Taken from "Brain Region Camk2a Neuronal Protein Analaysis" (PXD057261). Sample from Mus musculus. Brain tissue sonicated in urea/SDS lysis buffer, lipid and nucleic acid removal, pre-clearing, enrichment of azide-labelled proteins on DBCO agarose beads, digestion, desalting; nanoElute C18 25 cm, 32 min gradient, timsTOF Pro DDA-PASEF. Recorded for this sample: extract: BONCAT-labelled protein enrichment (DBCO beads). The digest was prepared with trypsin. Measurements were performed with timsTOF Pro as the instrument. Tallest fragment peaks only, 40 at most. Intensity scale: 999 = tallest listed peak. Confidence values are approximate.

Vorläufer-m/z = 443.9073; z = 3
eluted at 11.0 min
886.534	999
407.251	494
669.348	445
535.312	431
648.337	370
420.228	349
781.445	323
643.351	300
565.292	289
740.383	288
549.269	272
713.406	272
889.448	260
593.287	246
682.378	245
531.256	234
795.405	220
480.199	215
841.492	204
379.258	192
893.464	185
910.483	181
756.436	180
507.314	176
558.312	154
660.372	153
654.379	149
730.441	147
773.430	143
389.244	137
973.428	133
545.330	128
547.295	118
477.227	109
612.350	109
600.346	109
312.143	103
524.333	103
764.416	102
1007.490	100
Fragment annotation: {"y3 +C[+57.0215]LK": 420.23, "y4 +E": 549.27, "y5 +V": 648.34, "y6 +F": 795.41, "b3 +RIH": 407.25, "b4 +Q": 535.31, "b5 +F": 682.38, "b6 +V": 781.45, "b7 +E": 910.48, "y4-H2O": 531.26, "b3-H2O": 389.24, "b6-NH3": 764.42, "b7-NH3": 893.46, "a3": 379.26, "a4": 507.31, "a5": 654.38}
Peptide: RIHQFVEC[+57.0215]LK
P(correct): 99%
Mods: carbamidomethylation on C8; Chemical formula: C59H96N18O15S; Theoretical neutral mass: 1328.7023 Da; Mass error: -1.7 ppm; Matched intensity: 43%; Backbone bonds with an ion: 5 of 9; Species: Mus musculus; Observed mass: 1328.700 Da; Order not shown by the fragments: R1-H3, C8-K10